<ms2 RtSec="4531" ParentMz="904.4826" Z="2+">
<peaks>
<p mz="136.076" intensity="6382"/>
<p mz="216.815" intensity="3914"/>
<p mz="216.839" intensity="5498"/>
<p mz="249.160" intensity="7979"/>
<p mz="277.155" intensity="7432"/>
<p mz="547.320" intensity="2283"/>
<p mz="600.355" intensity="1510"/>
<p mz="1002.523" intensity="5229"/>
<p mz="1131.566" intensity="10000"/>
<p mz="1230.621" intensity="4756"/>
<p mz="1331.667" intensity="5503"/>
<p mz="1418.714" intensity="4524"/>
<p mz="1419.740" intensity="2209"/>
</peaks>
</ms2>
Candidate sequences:
1. YLLSTVENNNISTIAR - 0.90
PTMs: none
Elemental formula: C78H130N22O27
Calculated monoisotopic mass: 1806.9476 Da
Precursor mass error: +1.7 ppm
Intensity explained: 80%
Organism: Streptococcus mutans
Fragment ions:
136.08: imm. Y
249.16: a2
277.16: b2
547.32: y5
1002.52: y9
1131.57: y10
1230.62: y11
1331.67: y12
1418.71: y13

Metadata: Organism of origin: Streptococcus mutans serotype C. Sample conditions: material: cytoplasmic membrane; medium: Terleckyj defined medium; genotype: sfp deletion. Enzyme used for proteolysis: trypsin. The data come from Q Exactive HF.